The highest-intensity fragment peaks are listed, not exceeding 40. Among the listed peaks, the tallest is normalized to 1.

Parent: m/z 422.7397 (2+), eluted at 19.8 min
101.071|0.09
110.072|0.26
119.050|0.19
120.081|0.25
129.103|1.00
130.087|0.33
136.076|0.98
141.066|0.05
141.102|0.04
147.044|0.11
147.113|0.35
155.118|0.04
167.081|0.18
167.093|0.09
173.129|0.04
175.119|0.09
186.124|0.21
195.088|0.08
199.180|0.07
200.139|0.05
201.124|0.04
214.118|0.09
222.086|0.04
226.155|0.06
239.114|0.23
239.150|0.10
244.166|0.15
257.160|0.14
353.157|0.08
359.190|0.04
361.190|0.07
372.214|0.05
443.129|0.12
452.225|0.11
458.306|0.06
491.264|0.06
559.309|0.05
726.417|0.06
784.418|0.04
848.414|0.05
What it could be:
1) THNVFVK (prob. 98%)
Molecular formula: C39H61N11O10; Calculated mass: 843.4603 Da; Bonds covered: 5 of 6
Peak annotations: 110.072 is immonium H, 120.081 is immonium F, 129.103 is y1-H2O, 130.087 is y1-NH3, 147.113 is y1, 239.114 is b2, 353.157 is b3, 361.190 is NVF internal, 372.214 is y6 2+, 452.225 is b4

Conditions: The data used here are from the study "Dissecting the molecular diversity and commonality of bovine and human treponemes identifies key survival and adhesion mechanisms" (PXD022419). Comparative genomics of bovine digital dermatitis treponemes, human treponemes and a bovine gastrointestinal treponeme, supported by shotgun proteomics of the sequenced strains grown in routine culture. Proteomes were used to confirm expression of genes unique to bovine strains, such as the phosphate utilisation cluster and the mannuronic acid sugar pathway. Experimental condition: material: cell pellet. Digestion of the proteins employed trypsin. Data acquired on Q Exactive.